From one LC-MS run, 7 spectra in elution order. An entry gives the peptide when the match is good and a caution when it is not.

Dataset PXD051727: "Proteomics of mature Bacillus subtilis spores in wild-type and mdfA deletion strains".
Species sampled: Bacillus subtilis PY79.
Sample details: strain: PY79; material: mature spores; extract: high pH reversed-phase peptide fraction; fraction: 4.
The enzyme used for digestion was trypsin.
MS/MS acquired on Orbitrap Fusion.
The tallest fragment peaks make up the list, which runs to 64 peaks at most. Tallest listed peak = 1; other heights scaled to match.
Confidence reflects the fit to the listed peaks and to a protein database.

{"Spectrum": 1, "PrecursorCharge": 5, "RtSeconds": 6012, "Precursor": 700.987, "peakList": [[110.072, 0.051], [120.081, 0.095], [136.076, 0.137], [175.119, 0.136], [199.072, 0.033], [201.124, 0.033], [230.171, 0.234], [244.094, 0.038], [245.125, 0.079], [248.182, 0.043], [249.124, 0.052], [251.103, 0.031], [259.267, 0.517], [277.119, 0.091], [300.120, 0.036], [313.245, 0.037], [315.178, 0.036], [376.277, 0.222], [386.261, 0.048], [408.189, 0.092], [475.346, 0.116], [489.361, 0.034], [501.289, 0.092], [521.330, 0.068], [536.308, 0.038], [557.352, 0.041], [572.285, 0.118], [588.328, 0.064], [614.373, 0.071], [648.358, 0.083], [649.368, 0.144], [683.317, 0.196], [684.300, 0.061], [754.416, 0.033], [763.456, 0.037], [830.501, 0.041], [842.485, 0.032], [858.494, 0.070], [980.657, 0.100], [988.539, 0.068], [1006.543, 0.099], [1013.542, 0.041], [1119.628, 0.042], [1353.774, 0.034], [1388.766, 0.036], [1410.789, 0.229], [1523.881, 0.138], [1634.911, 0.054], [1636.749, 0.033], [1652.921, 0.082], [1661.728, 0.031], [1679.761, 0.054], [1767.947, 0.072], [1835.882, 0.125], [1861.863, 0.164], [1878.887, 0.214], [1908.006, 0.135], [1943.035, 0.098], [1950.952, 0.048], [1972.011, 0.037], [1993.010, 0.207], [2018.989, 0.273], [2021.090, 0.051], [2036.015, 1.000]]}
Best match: YK[+229.1629]ELQDIIAILGM[+15.9949]DELGEEDK[+229.1629]LVVHR
Reliability: 90%
Not ruled out: -
Identified fragments: 230.171 (cleaved tag); 1410.789 (y10); 1523.881 (y11); 136.076 (imm. Y); 175.119 (y1); 1908.006 (y15-CH4SO); 980.657 (y6); 1006.543 (b6); 1652.921 (y12); 1767.947 (y13); 521.330 (b2); 988.539 (b6-H2O); 1634.911 (y12-H2O); 110.072 (imm. H); 2021.090 (y16-CH4SO); 1119.628 (b7); 1972.011 (y15); 763.456 (b4); 1353.774 (y9)

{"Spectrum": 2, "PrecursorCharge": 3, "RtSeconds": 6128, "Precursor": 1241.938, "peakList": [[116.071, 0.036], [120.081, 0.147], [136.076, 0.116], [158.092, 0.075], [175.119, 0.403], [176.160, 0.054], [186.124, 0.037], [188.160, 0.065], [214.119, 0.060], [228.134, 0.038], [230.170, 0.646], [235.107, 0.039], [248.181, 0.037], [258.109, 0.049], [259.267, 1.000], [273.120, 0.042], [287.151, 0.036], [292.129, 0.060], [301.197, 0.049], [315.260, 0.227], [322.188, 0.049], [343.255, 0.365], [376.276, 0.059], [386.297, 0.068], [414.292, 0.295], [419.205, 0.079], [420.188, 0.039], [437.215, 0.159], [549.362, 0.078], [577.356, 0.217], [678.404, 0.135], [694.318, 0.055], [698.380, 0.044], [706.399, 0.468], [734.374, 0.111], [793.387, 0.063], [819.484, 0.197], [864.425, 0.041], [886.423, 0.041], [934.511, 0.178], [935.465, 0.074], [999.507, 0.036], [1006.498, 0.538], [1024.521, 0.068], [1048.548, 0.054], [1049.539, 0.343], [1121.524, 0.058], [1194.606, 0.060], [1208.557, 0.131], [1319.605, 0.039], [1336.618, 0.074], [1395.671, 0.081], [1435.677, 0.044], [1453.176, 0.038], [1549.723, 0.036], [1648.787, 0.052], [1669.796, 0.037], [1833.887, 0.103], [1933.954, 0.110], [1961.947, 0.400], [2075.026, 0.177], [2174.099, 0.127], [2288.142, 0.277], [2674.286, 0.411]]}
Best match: [+229.1629]-LAYEIN[+0.9840]DFRDGFYQIVNVQSDAAAVQEFDR
Reliability: 99%
Not ruled out: -
Identified fragments: 230.170 (cleaved tag); 1006.498 (y9); 706.399 (b4); 175.119 (y1); 343.255 (b1); 1049.539 (b7); 414.292 (b2); 315.260 (a1); 577.356 (b3); 819.484 (b5); 934.511 (b6); 437.215 (y3); 120.081 (imm. F); 678.404 (a4); 1208.557 (y11); 136.076 (imm. Y); 734.374 (b10(2+)); 1395.671 (y24(2+)); 419.205 (y3-H2O); 549.362 (a3); 158.092 (y1-NH3); 1336.618 (y12); 935.465 (y8); 386.297 (a2); 793.387 (y6); 292.129 (int. YQ); 1194.606 (b18(2+)); 214.119 (int. VN); 1121.524 (y10); 694.318 (y5); 1648.787 (y15); 258.109 (int. QE); 1435.677 (y13); 273.120 (y2-NH3); 864.425 (y7); 235.107 (int. AY); 420.188 (y3-NH3); 228.134 (int. VQ); 1453.176 (y25(2+)); 186.124 (int. VN-CO); 1549.723 (y14)

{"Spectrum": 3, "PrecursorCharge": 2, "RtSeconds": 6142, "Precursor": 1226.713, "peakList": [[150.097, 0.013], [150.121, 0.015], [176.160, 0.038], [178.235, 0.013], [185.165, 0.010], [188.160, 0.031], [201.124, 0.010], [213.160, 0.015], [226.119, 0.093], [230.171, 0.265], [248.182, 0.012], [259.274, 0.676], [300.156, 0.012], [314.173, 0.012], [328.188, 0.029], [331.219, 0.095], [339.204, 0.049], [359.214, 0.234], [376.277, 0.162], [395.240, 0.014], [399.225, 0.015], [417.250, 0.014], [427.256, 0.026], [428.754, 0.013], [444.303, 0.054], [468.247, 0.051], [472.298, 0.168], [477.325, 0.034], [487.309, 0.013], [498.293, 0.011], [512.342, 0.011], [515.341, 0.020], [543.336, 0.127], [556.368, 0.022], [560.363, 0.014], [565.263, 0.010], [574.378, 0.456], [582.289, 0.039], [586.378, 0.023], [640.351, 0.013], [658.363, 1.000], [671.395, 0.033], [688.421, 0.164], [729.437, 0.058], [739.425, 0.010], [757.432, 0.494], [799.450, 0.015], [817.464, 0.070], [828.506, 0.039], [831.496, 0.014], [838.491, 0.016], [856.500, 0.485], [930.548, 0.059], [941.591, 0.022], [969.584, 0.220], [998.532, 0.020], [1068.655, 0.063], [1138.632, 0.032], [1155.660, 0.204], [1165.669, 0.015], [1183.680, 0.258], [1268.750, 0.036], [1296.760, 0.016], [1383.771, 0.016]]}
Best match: [+229.1629]-ELADVVLVDIPQLENPTK[+229.1629] isolated at M+1
Reliability: 99%
Not ruled out: -
Identified fragments: 658.363 (b4); 757.432 (b5); 856.500 (b6); 574.378 (y3); 230.171 (cleaved tag); 1183.680 (b9); 359.214 (b1); 969.584 (b7); 1155.660 (y8); 472.298 (b2); 688.421 (y4); 376.277 (y1); 543.336 (b3); 331.219 (a1); 226.119 (int. PQ); 817.464 (y5); 1068.655 (b8); 930.548 (y6); 729.437 (a5); 444.303 (a2); 468.247 (int. PQLE); 339.204 (int. IPQ); 582.289 (int. PQLEN); 828.506 (a6); 1268.750 (y9); 477.325 (y2); 671.395 (y4-NH3); 1138.632 (y8-NH3); 328.188 (int. LVD); 427.256 (int. DVVL); 556.368 (y3-H2O); 941.591 (a7); 515.341 (a3); 1383.771 (y10); 1296.760 (b10); 838.491 (b6-H2O); 799.450 (y5-H2O); 399.225 (int. LADV); 213.160 (int. VL); 1165.669 (b9-H2O); 640.351 (b4-H2O); 300.156 (int. LAD); 314.173 (int. DVV); 739.425 (b5-H2O); 185.165 (int. VL-CO)

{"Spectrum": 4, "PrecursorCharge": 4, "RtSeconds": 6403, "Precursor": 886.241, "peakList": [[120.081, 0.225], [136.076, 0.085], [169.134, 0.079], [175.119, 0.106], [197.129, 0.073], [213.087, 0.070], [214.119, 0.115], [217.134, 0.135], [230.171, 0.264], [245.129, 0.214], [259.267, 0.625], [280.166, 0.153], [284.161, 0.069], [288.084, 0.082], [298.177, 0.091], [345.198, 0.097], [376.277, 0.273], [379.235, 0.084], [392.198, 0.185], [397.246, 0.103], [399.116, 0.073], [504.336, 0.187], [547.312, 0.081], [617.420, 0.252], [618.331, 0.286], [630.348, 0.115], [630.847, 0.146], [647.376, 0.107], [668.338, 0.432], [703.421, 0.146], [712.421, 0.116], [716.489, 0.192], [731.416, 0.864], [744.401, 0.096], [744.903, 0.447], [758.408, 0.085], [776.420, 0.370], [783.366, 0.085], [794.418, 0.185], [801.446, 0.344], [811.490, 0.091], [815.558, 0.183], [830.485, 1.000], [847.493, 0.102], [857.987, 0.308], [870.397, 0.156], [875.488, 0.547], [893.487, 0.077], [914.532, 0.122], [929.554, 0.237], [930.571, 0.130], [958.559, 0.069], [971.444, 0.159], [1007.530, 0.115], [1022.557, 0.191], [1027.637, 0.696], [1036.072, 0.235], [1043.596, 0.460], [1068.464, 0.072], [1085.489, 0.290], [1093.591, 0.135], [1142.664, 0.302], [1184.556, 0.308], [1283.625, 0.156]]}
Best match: [+229.1629]-IGM[+15.9949]TQVFAENGDLIPVTVIEAAPN[+0.9840]VVLQK[+229.1629]
Reliability: 90%
Not ruled out: -
Identified fragments: 1027.637 (y7); 875.488 (b6); 776.420 (b5); 376.277 (y1); 230.171 (cleaved tag); 617.420 (y3); 120.081 (imm. F); 716.489 (y4); 1022.557 (b7); 504.336 (y2); 815.558 (y5); 280.166 (int. PVT-H2O); 1093.591 (b8); 712.421 (b5-CH4SO); 630.348 (b4-H2O); 397.246 (int. PVTV); 847.493 (a6); 811.490 (b6-CH4SO); 298.177 (int. PVT); 758.408 (b5-H2O); 547.312 (b3); 958.559 (b7-CH4SO)

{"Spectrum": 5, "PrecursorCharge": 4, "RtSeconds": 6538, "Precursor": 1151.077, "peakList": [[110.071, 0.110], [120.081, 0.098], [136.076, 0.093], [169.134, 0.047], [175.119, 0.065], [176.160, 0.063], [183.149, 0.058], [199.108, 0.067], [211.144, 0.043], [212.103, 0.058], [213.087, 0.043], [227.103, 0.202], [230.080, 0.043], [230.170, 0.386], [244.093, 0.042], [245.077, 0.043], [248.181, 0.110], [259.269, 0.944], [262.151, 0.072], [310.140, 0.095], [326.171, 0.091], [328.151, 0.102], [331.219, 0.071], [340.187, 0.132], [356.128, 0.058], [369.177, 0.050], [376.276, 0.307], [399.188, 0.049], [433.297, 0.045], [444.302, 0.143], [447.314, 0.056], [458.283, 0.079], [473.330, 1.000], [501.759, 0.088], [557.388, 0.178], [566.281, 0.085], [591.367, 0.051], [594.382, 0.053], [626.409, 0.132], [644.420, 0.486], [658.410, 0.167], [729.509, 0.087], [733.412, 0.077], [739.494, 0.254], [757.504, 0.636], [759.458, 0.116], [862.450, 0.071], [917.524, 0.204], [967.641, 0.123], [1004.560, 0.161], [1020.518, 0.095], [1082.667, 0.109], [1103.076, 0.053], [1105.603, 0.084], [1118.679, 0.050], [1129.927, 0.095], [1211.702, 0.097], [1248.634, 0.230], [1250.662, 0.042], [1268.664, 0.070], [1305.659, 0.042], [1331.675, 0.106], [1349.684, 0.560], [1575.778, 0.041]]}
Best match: [+229.1629]-TILSLPLDENDEENPETAVTAENLAYM[+15.9949]IYTSGTTGQPK[+229.1629] isolated at M+1
Reliability: 50%
Not ruled out: [+229.1629]-TILSLPLDENDEEN[+0.9840]PETAVTAENLAYM[+15.9949]IYTSGTTGQPK[+229.1629] (15%); [+229.1629]-TILSLPLDENDEENPETAVTAEN[+0.9840]LAYM[+15.9949]IYTSGTTGQPK[+229.1629] (10%); [+229.1629]-TILSLPLDEN[+0.9840]DEENPETAVTAENLAYM[+15.9949]IYTSGTTGQPK[+229.1629] (10%)
Identified fragments, taking the likeliest candidate: 473.330 (y2); 757.504 (b5); 644.420 (b4); 230.170 (cleaved tag); 376.276 (y1); 739.494 (b5-H2O); 917.524 (y7); 227.103 (int. PE); 557.388 (b3); 658.410 (y4); 1004.560 (y8); 444.302 (b2); 626.409 (b4-H2O); 967.641 (b7); 759.458 (y5); 1082.667 (b8); 328.151 (int. PET); 1211.702 (b9); 310.140 (int. PET-H2O); 136.076 (imm. Y); 326.171 (int. PLD); 729.509 (a5); 1105.603 (y9); 331.219 (b1); 1268.664 (y10); 199.108 (int. PE-CO); 183.149 (int. LP-CO); 212.103 (int. NP); 399.188 (int. PETA); 230.080 (int. ND); 245.077 (int. DE); 211.144 (int. LP); 1250.662 (y10-H2O); 244.093 (int. EN)

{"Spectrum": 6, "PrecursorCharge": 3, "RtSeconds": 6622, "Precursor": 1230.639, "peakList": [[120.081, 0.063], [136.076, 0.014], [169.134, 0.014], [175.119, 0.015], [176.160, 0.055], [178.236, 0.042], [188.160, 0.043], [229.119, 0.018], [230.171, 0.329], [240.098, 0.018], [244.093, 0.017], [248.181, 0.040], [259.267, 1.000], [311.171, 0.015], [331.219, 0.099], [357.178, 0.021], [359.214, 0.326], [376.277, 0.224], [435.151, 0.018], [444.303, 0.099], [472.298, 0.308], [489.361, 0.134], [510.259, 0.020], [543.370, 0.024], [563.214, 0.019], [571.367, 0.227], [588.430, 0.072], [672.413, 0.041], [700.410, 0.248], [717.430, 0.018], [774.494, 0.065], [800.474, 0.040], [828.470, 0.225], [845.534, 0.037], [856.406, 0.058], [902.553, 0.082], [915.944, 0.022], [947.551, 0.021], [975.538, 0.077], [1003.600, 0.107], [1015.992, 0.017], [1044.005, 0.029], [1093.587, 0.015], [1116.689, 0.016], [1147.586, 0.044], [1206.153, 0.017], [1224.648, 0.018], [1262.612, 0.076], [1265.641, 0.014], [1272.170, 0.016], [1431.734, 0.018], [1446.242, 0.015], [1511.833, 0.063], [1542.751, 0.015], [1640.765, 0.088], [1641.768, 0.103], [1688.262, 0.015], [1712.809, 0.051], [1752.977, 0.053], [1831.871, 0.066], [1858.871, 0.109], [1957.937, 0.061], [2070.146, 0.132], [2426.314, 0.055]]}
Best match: [+229.1629]-EIVEQFGDDQLDAFVAGIGTGGTITGAGEVLK[+229.1629], carrying an aluminium ion in place of three protons (+23.958 Da) at an undetermined site
Reliability: 90%
Not ruled out: -
Identified fragments: 230.171 (cleaved tag); 359.214 (b1); 472.298 (b2); 700.410 (b4); 571.367 (b3); 828.470 (b5); 376.277 (y1); 489.361 (y2); 1003.600 (y8); 444.303 (a2); 331.219 (a1); 902.553 (y7); 975.538 (b6); 1262.612 (b9); 588.430 (y3); 774.494 (y5); 120.081 (imm. F); 1147.586 (b8); 672.413 (a4); 800.474 (a5); 845.534 (y6); 543.370 (a3); 357.178 (int. VEQ); 1431.734 (y27(2+)); 229.119 (int. VE); 435.151 (int. FGDD); 244.093 (int. DQ); 1272.170 (y24(2+)); 1116.689 (y9)

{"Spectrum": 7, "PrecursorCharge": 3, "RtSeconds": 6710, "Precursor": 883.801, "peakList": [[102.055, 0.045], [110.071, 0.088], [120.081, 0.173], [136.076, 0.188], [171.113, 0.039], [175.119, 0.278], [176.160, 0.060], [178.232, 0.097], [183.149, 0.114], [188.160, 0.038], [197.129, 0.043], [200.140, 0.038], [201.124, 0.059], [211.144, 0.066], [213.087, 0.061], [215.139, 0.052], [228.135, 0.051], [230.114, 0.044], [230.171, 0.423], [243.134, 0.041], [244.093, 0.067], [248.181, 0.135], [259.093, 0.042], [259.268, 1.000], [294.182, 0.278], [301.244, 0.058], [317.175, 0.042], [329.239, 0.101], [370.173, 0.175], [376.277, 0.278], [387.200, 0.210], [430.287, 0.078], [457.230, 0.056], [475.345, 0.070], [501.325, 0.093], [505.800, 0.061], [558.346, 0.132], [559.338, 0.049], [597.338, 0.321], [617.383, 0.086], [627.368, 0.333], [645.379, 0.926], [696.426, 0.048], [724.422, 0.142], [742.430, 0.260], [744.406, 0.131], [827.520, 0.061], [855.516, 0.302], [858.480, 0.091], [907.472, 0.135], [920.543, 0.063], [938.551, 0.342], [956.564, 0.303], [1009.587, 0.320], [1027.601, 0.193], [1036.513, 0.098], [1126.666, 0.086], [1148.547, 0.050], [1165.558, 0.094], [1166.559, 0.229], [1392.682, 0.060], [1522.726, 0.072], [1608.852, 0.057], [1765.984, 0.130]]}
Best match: [+229.1629]-VTAGSPITAVENIEEYFPLPDR isolated at M+2
Reliability: 99%
Not ruled out: -
Identified fragments: 645.379 (b5); 230.171 (cleaved tag); 938.551 (b8-H2O); 627.368 (b5-H2O); 597.338 (y5); 1009.587 (b9-H2O); 956.564 (b8); 855.516 (b7); 175.119 (y1); 742.430 (b6); 1166.559 (y9 13C); 387.200 (y3); 1027.601 (b9); 136.076 (imm. Y); 370.173 (y3-NH3); 120.081 (imm. F); 724.422 (b6-H2O); 907.472 (y7); 558.346 (b4); 744.406 (y6); 183.149 (int. PI-CO); 329.239 (b1); 1036.513 (y8); 1165.558 (y9); 501.325 (b3); 617.383 (a5); 1126.666 (b10); 430.287 (b2); 244.093 (int. EN); 211.144 (int. PI); 827.520 (a7); 213.087 (int. PD); 1392.682 (y11); 301.244 (a1); 215.139 (int. IT); 228.135 (int. NI); 102.055 (imm. E); 230.114 (int. TAG); 197.129 (int. IT-H2O); 259.093 (int. EE); 243.134 (int. IE); 171.113 (int. AV); 200.140 (int. NI-CO)